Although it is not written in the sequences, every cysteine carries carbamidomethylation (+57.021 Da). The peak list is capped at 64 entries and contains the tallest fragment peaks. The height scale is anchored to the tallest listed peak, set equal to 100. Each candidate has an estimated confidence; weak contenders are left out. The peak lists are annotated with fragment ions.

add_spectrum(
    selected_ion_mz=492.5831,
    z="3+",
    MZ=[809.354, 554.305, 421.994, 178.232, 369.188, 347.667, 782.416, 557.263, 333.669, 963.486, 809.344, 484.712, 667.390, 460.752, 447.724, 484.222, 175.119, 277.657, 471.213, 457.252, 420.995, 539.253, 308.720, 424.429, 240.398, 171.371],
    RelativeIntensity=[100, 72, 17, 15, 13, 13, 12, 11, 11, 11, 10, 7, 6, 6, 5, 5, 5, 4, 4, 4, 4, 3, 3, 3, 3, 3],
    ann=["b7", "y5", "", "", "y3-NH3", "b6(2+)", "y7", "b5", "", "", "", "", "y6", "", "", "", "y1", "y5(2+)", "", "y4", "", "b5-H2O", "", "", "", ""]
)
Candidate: RPSESHDLPANPR
ID confidence: very high, 99%
Modified residues: none | Mass error: -0.1 ppm | Share of listed intensity explained: 70% | Bond coverage: 6 of 12 | Protein: Lysosomal dipeptide transporter MFSD1 (LOC113493489, A0A7E5VG79) | Residues whose order the peaks leave open: R1-S5, A10-P12

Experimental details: The study's record names Spodoptera frugiperda and Trichoplusia ni. Recorded for this sample: strain: High Five; material: cells; extract: tryptic peptides, high pH reversed-phase prefractionated; method: MaxQuant Andromeda peak list, HCD FTMS. The proteins had been digested by trypsin. Multiply charged fragments may be listed at their singly charged m/z, since the data were charge-deconvoluted.